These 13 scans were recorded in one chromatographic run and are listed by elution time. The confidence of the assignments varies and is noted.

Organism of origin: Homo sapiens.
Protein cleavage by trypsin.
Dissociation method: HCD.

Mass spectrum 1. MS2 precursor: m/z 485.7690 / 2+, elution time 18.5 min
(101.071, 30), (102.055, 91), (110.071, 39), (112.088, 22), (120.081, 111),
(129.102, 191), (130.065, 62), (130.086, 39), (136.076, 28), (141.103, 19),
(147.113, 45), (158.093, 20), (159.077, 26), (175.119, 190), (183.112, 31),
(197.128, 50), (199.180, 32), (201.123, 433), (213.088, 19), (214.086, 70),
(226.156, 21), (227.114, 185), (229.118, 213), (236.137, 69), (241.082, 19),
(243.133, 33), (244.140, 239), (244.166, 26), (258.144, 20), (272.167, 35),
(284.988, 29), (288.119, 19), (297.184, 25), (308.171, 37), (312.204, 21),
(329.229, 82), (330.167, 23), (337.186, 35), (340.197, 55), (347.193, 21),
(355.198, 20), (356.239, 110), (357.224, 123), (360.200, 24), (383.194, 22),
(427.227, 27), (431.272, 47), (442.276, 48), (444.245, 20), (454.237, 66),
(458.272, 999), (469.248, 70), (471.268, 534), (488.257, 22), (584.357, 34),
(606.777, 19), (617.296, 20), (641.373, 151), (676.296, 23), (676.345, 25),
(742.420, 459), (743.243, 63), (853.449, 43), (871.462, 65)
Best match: VETGLPAQR
Reliability: 0.99
Precursor mass error: -0.9 ppm
Matched intensity: 43%
Bond coverage: 6 of 8
Source protein: MYCBP-associated protein (MYCBPAP, Q8TBZ2)
Location: 346-354
Protein's organism: Homo sapiens
Residues whose order the peaks leave open: P6-Q8
Fragment annotation: imm Q (101.071), imm E (102.055), imm R-NH3 (112.088), y1-NH3+ (158.093), TG internal (159.077), y1+ (175.119), a2+ (201.123), b2+ (229.118), y4++ (236.137), ETG internal (288.119), b3+ (330.167), y8-H2O++ (427.227), y4-NH3+ (454.237), y4+ (471.268), y5+ (584.357), y6+ (641.373), y7+ (742.420), y8-H2O+ (853.449), y8+ (871.462)

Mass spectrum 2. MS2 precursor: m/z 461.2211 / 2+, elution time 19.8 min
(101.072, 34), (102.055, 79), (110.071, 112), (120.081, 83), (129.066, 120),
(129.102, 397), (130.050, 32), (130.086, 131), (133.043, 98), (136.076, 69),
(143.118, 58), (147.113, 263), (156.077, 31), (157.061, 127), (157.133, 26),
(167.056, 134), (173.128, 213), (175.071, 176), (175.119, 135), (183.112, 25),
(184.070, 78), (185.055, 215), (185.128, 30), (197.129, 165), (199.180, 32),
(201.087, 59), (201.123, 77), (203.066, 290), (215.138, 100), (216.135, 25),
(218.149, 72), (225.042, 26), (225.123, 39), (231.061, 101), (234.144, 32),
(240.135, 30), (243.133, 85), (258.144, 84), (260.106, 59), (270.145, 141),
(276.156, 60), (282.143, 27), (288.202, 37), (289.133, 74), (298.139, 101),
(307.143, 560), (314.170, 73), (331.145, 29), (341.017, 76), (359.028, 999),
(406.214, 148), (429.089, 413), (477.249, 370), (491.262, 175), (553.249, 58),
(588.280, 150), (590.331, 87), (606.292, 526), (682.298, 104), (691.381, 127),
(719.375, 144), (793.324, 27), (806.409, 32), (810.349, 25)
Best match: N[Deamidated]SIEAVC[Carbamidomethyl]K
Reliability: 0.99
Precursor mass error: +0.3 ppm
Matched intensity: 45%
Bond coverage: 7 of 7
Residues whose order the peaks leave open: none
Fragment annotation: imm E (102.055), y1-H2O+ (129.102), y1-NH3+ (130.086), imm C(cam) (133.043), y1+ (147.113), a2+ (175.071), b2-H2O+ (185.055), b2+ (203.066), y2-H2O+ (289.133), b3-H2O+ (298.139), y2+ (307.143), IEA internal (314.170), AVC[Carbamidomethyl] internal (331.145), y3+ (406.214), y4+ (477.249), y5-H2O+ (588.280), y5+ (606.292), y6+ (719.375), y7+ (806.409)

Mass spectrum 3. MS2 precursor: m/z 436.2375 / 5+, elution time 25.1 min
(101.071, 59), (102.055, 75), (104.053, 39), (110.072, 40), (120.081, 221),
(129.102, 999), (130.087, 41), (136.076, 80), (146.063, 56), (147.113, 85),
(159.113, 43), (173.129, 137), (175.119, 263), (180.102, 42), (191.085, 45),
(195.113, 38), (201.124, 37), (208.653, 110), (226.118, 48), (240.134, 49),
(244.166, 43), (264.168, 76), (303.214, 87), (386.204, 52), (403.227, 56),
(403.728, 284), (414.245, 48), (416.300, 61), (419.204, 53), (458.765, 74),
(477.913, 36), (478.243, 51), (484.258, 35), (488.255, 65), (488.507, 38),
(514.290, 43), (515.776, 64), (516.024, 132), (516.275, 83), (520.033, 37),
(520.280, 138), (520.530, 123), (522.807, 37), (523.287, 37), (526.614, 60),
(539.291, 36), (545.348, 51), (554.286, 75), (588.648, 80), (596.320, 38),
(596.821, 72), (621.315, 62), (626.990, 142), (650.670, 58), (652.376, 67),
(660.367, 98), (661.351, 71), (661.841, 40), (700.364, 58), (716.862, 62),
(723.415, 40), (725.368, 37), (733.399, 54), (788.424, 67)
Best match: VKAN[Deamidated]SVKQEFEKQDELKR
Reliability: 0.85
Runners-up: VKANSVKQ[Deamidated]EFEKQDELKR (confidence 0.10)
Localization is not certain.
Precursor mass error: +1.1 ppm
Matched intensity: 32%
Bond coverage: 13 of 17
Source protein: Cullin-associated NEDD8-dissociated protein 1 (CAND1, Q86VP6)
Location: 1157-1174
Protein's organism: Homo sapiens
Residues whose order the peaks leave open: V1-K2, S5-V6, Q8-E9, D14-E15
Fragment annotation, assuming the first: imm Q (101.071), imm E (102.055), imm F (120.081), y1+ (175.119), y3++ (208.653), y4-H2O++ (264.168), y2+ (303.214), y6-NH3++ (386.204), y3+ (416.300), y7++ (458.765), y8++ (523.287), y12+++ (526.614), y14+++ (588.648), y9++ (596.821), y15+++ (626.990), y16+++ (650.670), y5+ (660.367), y11-NH3++ (716.862), y11++ (725.368), y6+ (788.424)

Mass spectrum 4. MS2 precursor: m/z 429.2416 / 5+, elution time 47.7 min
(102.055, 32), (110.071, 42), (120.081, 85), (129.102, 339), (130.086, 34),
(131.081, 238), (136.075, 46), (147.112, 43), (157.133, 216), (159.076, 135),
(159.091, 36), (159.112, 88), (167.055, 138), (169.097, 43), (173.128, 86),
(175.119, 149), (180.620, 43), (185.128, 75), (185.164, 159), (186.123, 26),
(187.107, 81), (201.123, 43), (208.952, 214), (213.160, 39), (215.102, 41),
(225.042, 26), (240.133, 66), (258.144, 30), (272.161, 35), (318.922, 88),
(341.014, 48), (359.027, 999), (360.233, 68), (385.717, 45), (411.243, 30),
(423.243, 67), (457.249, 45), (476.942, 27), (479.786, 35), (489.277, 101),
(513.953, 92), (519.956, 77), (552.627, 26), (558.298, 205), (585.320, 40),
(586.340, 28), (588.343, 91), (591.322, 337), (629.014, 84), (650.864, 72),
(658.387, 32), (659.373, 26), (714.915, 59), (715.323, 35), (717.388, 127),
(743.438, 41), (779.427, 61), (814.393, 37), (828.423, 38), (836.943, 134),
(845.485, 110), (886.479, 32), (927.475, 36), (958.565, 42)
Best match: VSAIVDEKENVIKEVEGKR
Reliability: 0.99
Precursor mass error: +1.1 ppm
Matched intensity: 40%
Bond coverage: 15 of 18
Source protein: Coiled-coil domain-containing protein 146 (CCDC146, Q8IYE0)
Location: 280-298
Protein's organism: Homo sapiens
Residues whose order the peaks leave open: V1-S2, N10-V11, G17-K18
Fragment annotation: imm E (102.055), a2+ (159.112), b2-H2O+ (169.097), y1+ (175.119), y3++ (180.620), b2+ (187.107), b3-H2O+ (240.133), b3+ (258.144), SAI internal (272.161), y3+ (360.233), y7++ (423.243), y12+++ (476.942), y8++ (479.786), y4+ (489.277), y13+++ (519.956), y14+++ (558.298), b6+ (585.320), y10++ (586.340), y5+ (588.343), y15+++ (591.322), y16+++ (629.014), y11++ (650.864), y12++ (714.915), y6+ (717.388), y13++ (779.427), y14-NH3++ (828.423), y14++ (836.943), y7+ (845.485), y15++ (886.479), y8+ (958.565)

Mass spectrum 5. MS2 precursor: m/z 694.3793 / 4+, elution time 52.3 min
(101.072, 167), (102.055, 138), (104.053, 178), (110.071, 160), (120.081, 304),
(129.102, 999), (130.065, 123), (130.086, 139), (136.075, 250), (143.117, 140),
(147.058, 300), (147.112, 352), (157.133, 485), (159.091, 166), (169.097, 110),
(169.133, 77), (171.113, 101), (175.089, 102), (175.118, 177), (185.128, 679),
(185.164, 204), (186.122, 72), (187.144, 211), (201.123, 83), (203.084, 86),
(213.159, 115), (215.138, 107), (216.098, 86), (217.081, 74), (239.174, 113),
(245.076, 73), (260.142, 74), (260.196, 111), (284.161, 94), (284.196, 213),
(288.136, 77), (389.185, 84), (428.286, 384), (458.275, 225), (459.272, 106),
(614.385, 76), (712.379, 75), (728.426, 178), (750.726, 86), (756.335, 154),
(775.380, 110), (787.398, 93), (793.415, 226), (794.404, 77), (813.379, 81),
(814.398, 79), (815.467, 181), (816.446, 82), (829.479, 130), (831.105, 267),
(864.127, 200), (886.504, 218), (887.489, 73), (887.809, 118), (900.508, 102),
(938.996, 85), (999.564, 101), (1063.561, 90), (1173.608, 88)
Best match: LAVLEDEKSGKDGIKQYANTSVPAIK
Reliability: 0.90
Precursor mass error: +0.7 ppm
Matched intensity: 48%
Bond coverage: 10 of 25
Source protein: Regulator of G-protein signaling 22 (RGS22, Q8NE09)
Location: 1163-1188
Protein's organism: Homo sapiens
Residues whose order the peaks leave open: E5-Y17, N19-T20, S21-V22, P23-A24
Fragment annotation: imm Q (101.072), imm E (102.055), y1-H2O+ (129.102), y1-NH3+ (130.086), imm Y (136.075), y1+ (147.112), a2+ (157.133), b2+ (185.128), y2+ (260.196), SVP internal (284.161), b3+ (284.196), y4+ (428.286), y6+ (614.385), y22+++ (793.415), y8+ (829.479), y23+++ (831.105), y24+++ (864.127), y25+++ (887.809), y9+ (900.508)

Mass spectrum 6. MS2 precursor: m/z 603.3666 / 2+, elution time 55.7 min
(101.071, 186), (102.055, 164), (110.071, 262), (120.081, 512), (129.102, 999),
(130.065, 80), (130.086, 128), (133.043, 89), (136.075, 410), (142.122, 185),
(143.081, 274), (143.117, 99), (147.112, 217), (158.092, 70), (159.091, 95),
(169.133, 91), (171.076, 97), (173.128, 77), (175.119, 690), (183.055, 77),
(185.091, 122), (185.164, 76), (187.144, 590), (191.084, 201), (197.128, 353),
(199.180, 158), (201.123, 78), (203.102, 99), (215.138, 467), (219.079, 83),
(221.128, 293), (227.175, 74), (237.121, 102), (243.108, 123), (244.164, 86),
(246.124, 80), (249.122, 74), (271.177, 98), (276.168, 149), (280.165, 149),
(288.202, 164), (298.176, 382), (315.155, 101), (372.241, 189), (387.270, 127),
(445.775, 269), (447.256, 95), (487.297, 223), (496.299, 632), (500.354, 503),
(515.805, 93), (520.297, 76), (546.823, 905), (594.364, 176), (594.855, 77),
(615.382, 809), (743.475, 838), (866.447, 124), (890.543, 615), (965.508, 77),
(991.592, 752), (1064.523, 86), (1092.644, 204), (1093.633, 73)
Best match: ITTFKDLVIR
Reliability: 0.99
Precursor mass error: +0.6 ppm
Matched intensity: 66%
Bond coverage: 9 of 9
Source protein: Nuclear pore complex protein Nup155 (NUP155, O75694)
Location: 820-829
Protein's organism: Homo sapiens
Residues whose order the peaks leave open: none
Fragment annotation: imm F (120.081), y1-NH3+ (158.092), y1+ (175.119), TT-H2O internal (185.091), a2+ (187.144), b2-H2O+ (197.128), TT internal (203.102), b2+ (215.138), TF-CO internal (221.128), TF internal (249.122), y2-NH3+ (271.177), FK internal (276.168), y2+ (288.202), b3-H2O+ (298.176), y6++ (372.241), y3+ (387.270), y7++ (445.775), y8-H2O++ (487.297), y8++ (496.299), y4+ (500.354), y9++ (546.823), parent-H2O++ (594.364), parent-NH3++ (594.855), y5+ (615.382), y6+ (743.475), y7+ (890.543), y8+ (991.592), y9+ (1092.644)

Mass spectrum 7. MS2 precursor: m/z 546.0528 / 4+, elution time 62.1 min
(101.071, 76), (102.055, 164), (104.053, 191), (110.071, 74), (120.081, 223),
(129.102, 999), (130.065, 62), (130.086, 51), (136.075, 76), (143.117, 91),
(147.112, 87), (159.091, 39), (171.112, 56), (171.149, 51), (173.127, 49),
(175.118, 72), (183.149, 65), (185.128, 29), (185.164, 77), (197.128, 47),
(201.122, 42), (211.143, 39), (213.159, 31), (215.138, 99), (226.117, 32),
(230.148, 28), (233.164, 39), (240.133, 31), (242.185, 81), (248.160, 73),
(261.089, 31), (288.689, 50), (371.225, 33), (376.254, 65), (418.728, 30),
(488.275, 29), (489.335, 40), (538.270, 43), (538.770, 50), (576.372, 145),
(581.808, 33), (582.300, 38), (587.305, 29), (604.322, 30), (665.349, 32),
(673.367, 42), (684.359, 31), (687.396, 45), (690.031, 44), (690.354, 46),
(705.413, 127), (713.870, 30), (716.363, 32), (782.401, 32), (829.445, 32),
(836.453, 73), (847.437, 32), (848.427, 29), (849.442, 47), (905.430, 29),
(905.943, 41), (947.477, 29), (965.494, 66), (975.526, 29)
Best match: IKELTDKFIQEMESLKTK
Reliability: 0.99
Precursor mass error: +2.7 ppm
Matched intensity: 65%
Bond coverage: 13 of 17
Source protein: Cilia- and flagella-associated protein 57 (CFAP57, Q96MR6)
Location: 730-747
Protein's organism: Homo sapiens
Residues whose order the peaks leave open: T5-F8, I9-Q10
Fragment annotation: imm Q (101.071), imm E (102.055), imm M (104.053), imm F (120.081), y1-H2O+ (129.102), y1-NH3+ (130.086), y1+ (147.112), y2-H2O+ (230.148), b2+ (242.185), y2+ (248.160), y5++ (288.689), b3+ (371.225), y3+ (376.254), y7++ (418.728), b8++ (488.275), y4+ (489.335), y9-H2O++ (538.270), y9-NH3++ (538.770), y5+ (576.372), y15+++ (604.322), b11++ (673.367), y6-H2O+ (687.396), y17+++ (690.031), y6+ (705.413), y7+ (836.453), y14++ (849.442), y8-H2O+ (947.477), y8+ (965.494)

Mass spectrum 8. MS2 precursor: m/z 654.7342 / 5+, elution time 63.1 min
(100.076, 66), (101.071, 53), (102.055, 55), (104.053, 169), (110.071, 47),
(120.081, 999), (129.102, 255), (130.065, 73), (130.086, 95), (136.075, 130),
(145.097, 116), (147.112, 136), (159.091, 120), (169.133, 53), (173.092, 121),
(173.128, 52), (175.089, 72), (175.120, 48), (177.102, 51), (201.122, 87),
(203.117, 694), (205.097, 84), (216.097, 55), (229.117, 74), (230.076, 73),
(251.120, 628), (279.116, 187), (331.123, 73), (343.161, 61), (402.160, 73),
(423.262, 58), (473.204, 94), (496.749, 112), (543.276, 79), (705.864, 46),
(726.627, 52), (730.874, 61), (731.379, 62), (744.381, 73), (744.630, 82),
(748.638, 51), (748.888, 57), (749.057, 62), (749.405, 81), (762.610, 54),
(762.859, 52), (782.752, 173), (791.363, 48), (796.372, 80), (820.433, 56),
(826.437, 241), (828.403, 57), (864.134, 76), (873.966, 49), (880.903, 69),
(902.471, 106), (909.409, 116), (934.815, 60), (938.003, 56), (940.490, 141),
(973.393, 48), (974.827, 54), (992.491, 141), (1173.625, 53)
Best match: FMATNDLMTELQKDSIKLDDDSERKVVK
Reliability: 0.90
Precursor mass error: +0.8 ppm
Matched intensity: 58%
Bond coverage: 11 of 27
Source protein: Cullin-associated NEDD8-dissociated protein 1 (CAND1, Q86VP6)
Location: 24-51
Protein's organism: Homo sapiens
Residues whose order the peaks leave open: F1-M2, A3-T4, T9-Q12, D14-D21, S22-K25
Fragment annotation: imm Q (101.071), imm E (102.055), imm M (104.053), imm F (120.081), y1-H2O+ (129.102), y1-NH3+ (130.086), AT-CO internal (145.097), y1+ (147.112), AT internal (173.092), y3++ (173.128), SI internal (201.122), TN internal (216.097), DL internal (229.117), ND internal (230.076), a2+ (251.120), b2+ (279.116), TND internal (331.123), NDL internal (343.161), ATND internal (402.160), y7++ (423.262), y20+++ (782.752), y21+++ (826.437), y22+++ (864.134), y15++ (873.966), y23+++ (902.471), y16++ (938.003), y24+++ (940.490), y20++ (1173.625)

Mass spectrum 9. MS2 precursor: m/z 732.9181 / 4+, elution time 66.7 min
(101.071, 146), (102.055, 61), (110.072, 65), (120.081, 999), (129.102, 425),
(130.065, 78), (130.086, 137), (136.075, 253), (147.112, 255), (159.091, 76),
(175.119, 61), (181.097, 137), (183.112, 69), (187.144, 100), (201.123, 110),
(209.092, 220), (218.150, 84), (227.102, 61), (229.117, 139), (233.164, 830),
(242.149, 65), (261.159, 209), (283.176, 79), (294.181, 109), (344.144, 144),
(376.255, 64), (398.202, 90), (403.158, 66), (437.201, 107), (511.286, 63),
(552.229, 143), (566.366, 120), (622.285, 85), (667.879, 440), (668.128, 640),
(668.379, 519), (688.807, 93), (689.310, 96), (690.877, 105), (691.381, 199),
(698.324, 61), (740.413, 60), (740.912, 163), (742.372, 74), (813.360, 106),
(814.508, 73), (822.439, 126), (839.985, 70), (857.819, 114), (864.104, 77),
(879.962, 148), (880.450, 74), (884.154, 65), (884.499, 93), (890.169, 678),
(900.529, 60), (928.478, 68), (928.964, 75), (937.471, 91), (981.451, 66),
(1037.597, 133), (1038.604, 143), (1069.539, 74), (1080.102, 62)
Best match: FLPGKDLTEKEMIQKLDKLELQLAK
Reliability: 0.90
Precursor mass error: +0.9 ppm
Matched intensity: 57%
Bond coverage: 6 of 24
Source protein: Coiled-coil domain-containing protein 146 (CCDC146, Q8IYE0)
Location: 742-766
Protein's organism: Homo sapiens
Residues whose order the peaks leave open: F1-L2, G4-K10, E11-K18, L19-L23
Fragment annotation: imm Q (101.071), imm E (102.055), imm F (120.081), y1-H2O+ (129.102), y1-NH3+ (130.086), y1+ (147.112), y2-NH3+ (201.123), y2+ (218.150), a2+ (233.164), b2+ (261.159), PGK internal (283.176), PGKD internal (398.202), PGKDL internal (511.286), y23++++ (667.879), y23++++ isotope (668.128), y23++++ 2nd isotope (668.379), y7+ (814.508), y22+++ (857.819), y23+++ (890.169), y15++ (900.529)

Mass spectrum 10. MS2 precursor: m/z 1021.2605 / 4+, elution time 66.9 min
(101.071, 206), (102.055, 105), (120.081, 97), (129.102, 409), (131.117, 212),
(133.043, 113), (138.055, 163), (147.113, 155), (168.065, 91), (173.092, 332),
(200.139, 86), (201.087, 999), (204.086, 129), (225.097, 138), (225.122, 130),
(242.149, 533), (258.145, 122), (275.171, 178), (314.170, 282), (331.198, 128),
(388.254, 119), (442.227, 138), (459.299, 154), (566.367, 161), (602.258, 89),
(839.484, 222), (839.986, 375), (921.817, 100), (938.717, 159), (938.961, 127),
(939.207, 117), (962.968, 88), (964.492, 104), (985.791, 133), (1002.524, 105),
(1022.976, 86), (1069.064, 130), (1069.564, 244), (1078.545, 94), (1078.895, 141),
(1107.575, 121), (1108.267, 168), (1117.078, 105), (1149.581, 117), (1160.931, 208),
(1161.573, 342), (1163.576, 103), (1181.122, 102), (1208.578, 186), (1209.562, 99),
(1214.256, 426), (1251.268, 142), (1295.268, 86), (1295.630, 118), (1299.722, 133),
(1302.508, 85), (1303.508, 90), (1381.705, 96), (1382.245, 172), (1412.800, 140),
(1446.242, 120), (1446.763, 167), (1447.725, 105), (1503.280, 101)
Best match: AELQC[Carbamidomethyl]C[Carbamidomethyl]STQLESSLNKYNTSQQVIQDLNKEIALQK
Reliability: 0.90
Precursor mass error: +0.8 ppm
Matched intensity: 47%
Bond coverage: 14 of 34
Source protein: Polyamine-modulated factor 1-binding protein 1 (PMFBP1, Q8TBY8)
Location: 667-701
Protein's organism: Homo sapiens
Residues whose order the peaks leave open: A1-E2, S7-L10, E11-N15, Y17-V23, Q25-I31
Fragment annotation: imm Q (101.071), imm E (102.055), y1-H2O+ (129.102), imm C(cam) (133.043), y1+ (147.113), a2+ (173.092), b2+ (201.087), y2-NH3+ (258.145), y2+ (275.171), b3+ (314.170), y3+ (388.254), b4+ (442.227), y4+ (459.299), b5+ (602.258), y25+++ (964.492), y29+++ (1107.575), y19++ (1117.078), y30+++ (1160.931), y20++ (1181.122), b31+++ (1208.578), y31+++ (1214.256), y11+ (1299.722), b11-NH3+ (1303.508), y12+ (1412.800), y25++ (1446.242)

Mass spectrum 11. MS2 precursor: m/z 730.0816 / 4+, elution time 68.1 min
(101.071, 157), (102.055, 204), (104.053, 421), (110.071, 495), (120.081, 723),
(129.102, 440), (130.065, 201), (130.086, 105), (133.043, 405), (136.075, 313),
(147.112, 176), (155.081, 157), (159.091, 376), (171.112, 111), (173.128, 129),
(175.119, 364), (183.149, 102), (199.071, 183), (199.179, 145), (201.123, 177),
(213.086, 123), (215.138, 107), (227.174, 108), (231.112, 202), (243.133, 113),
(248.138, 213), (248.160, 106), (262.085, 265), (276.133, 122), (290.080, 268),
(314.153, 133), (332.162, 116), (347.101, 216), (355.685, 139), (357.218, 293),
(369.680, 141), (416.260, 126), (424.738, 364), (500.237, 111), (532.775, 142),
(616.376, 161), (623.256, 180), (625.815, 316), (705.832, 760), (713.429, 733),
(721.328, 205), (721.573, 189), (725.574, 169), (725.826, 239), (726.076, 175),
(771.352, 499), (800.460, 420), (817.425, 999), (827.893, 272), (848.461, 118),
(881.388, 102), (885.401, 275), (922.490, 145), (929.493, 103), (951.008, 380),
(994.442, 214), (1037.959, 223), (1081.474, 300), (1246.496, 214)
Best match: QFLETHSSSMDLMC[Carbamidomethyl]WTDIEQFRR
Reliability: 0.99
Precursor mass error: -0.7 ppm
Matched intensity: 52%
Bond coverage: 12 of 22
Source protein: Regulator of G-protein signaling 22 (RGS22, Q8NE09)
Location: 868-890
Protein's organism: Homo sapiens
Residues whose order the peaks leave open: Q1-F2, L3-H6, S9-M10, T16-D17, I18-R22
Fragment annotation: a1+ (101.071), imm E (102.055), imm M (104.053), imm H (110.071), imm F (120.081), imm C(cam) (133.043), imm W (159.091), y1+ (175.119), LE-CO internal (215.138), LE internal (243.133), a2+ (248.138), b2+ (276.133), b6-H2O++ (369.680), y6++ (424.738), y8++ (532.775), b11-H2O++ (623.256), y9++ (625.815), y10++ (705.832), parent-H2O++++ (725.574), parent-NH3++++ (725.826), parent-NH3++++ isotope (726.076), y11++ (771.352), y12++ (827.893), y6+ (848.461), y21+++ (881.388), y13++ (885.401), y15++ (994.442), y16++ (1037.959), y17++ (1081.474), b11-NH3+ (1246.496)

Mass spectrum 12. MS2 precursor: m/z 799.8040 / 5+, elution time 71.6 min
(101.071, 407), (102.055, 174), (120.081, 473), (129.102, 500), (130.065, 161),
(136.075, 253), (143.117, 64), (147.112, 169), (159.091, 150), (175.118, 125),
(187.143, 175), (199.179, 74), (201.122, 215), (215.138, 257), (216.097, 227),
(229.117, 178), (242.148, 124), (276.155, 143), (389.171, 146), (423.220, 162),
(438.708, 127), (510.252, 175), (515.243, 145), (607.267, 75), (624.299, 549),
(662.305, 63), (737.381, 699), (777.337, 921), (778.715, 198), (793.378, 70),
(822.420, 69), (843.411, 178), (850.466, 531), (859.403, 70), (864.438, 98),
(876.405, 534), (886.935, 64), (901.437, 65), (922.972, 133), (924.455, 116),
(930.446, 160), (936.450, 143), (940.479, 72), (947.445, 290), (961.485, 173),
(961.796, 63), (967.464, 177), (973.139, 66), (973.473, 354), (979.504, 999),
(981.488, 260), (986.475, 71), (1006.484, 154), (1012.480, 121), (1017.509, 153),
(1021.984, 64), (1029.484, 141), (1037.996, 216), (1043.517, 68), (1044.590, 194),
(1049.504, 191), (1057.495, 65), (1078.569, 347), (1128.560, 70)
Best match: KQEEFDVANN[Deamidated]GSSQANKLIKEELQSQVELLNSFEK
Reliability: 0.65
Runners-up: KQEEFDVANNGSSQAN[Deamidated]KLIKEELQSQVELLNSFEK (confidence 0.10); KQEEFDVAN[Deamidated]NGSSQANKLIKEELQSQVELLNSFEK (confidence 0.05); KQEEFDVANNGSSQ[Deamidated]ANKLIKEELQSQVELLNSFEK (confidence 0.05)
Localization is not certain.
Source protein: Tripeptidyl-peptidase 2 (TPP2, P29144)
Location: 152-186
Protein's organism: Homo sapiens
Fragment annotation, assuming the first: imm Q (101.071), imm E (102.055), b2-H2O++ (120.081), y1-H2O+ (129.102), y2-NH3++ (130.065), y1+ (147.112), VE-CO internal (201.122), SQ internal (216.097), VE internal (229.117), LQ internal (242.148), y2+ (276.155), b6++ (389.171), y3+ (423.220), b7++ (438.708), y4+ (510.252), b4+ (515.243), y5-NH3+ (607.267), y5+ (624.299), b5+ (662.305), y6+ (737.381), b6+ (777.337), y7+ (850.466), b7+ (876.405), b24+++ (901.437), b25+++ (930.446), y25+++ (940.479), b8+ (947.445), y8-H2O+ (961.485), b26+++ (973.139), y8+ (979.504), b19-NH3++ (1029.484), b19++ (1037.996), y9+ (1078.569)

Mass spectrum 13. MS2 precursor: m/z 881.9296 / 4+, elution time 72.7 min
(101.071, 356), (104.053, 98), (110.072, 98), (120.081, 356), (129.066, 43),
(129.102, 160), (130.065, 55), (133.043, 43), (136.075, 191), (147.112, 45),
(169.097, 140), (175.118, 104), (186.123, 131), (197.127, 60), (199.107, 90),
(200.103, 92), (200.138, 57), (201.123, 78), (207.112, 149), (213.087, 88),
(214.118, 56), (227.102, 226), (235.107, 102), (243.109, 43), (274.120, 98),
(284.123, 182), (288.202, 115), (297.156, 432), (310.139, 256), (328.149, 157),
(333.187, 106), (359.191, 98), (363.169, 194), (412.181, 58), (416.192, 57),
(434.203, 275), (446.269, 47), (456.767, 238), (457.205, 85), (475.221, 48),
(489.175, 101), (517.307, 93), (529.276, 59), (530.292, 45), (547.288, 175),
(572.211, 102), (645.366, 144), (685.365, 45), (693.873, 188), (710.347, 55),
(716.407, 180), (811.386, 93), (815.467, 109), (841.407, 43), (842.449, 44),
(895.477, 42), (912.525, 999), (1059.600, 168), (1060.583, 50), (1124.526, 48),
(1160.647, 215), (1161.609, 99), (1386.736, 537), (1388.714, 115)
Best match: SFQALYTANQMVNVC[Carbamidomethyl]DPAQPETFPVAQALASR
Reliability: 0.99
Precursor mass error: +0.8 ppm
Matched intensity: 84%
Bond coverage: 18 of 31
Source protein: Alpha-mannosidase 2C1 (MAN2C1, Q9NTJ4)
Location: 209-240
Protein's organism: Homo sapiens
Residues whose order the peaks leave open: S1-F2, A8-Q10, M11-Q19, P20-E21, A30-S31
Fragment annotation: imm Q (101.071), imm M (104.053), imm F (120.081), imm C(cam) (133.043), imm Y (136.075), PA internal (169.097), y1+ (175.118), VN-CO internal (186.123), PV internal (197.127), PE-CO internal (199.107), QA internal (200.103), a2+ (207.112), DP internal (213.087), VN internal (214.118), PE internal (227.102), b2+ (235.107), NQ internal (243.109), DPA internal (284.123), PAQ internal (297.156), PET-H2O internal (310.139), PET internal (328.149), y3+ (333.187), b3+ (363.169), DPAQ internal (412.181), b4-H2O+ (416.192), b4+ (434.203), y4+ (446.269), y9++ (456.767), PETF internal (475.221), NVC[Carbamidomethyl]D internal (489.175), y5+ (517.307), b5-H2O+ (529.276), y10++ (530.292), b5+ (547.288), y6+ (645.366), y13-NH3++ (685.365), y13++ (693.873), b6+ (710.347), y7+ (716.407), b7+ (811.386), y8+ (815.467), y9+ (912.525), y10+ (1059.600), b10+ (1124.526), y11+ (1160.647), y13+ (1386.736)